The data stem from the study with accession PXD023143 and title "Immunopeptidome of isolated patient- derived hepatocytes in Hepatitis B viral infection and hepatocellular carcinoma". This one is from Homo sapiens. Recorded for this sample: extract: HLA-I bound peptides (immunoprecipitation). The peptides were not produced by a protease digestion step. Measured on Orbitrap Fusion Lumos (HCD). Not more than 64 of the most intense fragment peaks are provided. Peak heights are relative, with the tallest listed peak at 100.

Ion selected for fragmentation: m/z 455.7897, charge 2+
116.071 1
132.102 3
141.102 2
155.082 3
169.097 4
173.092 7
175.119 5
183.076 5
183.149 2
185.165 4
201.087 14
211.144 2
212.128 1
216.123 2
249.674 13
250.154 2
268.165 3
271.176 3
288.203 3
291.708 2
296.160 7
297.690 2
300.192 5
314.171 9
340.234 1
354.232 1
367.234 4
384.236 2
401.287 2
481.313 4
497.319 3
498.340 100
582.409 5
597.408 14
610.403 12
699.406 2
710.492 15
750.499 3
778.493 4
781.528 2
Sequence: EALVPILR (0.99)
Mods: none | Formula: C42H75N11O11 | Calculated mass: 909.5648 Da | Cleavages seen: 7 of 7 | Source protein: Acetyl-CoA carboxylase 2 (ACACB, O00763) | Protein positions: 1436-1443 | Protein's organism: Homo sapiens | Order not shown by the fragments: none
Fragment annotation:
| m/z | ion |
|---|---|
| 498.340 | y4 |
| 710.492 | y6 |
| 597.408 | y5 |
| 201.087 | b2 |
| 249.674 | y4(2+) |
| 314.171 | b3 |
| 173.092 | a2 |
| 296.160 | b3-H2O |
| 183.076 | b2-H2O |
| 175.119 | y1 |
| 481.313 | y4-NH3 |
| 288.203 | y2 |
| 271.176 | y2-NH3 |
| 401.287 | y3 |
| 183.149 | PI-CO internal |
| 211.144 | PI internal |
| 781.528 | y7 |